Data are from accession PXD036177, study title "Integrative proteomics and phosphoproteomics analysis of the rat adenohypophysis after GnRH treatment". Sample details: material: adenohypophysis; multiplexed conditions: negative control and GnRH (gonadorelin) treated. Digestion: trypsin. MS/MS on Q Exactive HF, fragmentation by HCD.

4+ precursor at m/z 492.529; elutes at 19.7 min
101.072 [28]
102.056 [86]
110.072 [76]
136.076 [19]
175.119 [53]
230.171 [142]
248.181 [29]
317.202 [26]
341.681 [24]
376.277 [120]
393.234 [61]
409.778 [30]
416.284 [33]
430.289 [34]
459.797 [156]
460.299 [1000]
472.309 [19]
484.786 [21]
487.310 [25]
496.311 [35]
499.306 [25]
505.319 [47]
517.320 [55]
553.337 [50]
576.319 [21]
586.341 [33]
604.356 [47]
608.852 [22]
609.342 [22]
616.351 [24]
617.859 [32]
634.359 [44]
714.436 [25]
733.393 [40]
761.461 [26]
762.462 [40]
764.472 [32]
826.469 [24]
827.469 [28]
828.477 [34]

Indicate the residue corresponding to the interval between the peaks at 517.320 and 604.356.
Here the gap is 87.036, a match for serine (S) with its residue mass of 87.032.

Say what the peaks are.
y1 +K(+229.16) 376.277 | y2 +E 505.319 | y3 +E 634.359 | y4++ +K(+229.16) 496.311 | y5++ +N 553.337 | y6++ +E 617.859 | b1 +(+229.16)-S 317.202 | b2 +L 430.289 | b3 +S 517.320 | b4 +S 604.356 | b5 +E 733.393 | y2-H2O 487.310 | y3-H2O 616.351 | y6-H2O++ 608.852 | y6-NH3++ 609.342 | b3-H2O 499.306 | b4-H2O 586.341 | E immonium 102.056 | intact tag 230.171

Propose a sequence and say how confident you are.
(+229.16)-SLSSEENK(+229.16)EEK(+229.16) (prob. 0.99)

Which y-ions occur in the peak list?
y1, y2, y3, y4, y5 and y6.

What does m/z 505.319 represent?
m/z 505.319 is identified as y2, representing the last 2 residues (EK), charge 1+.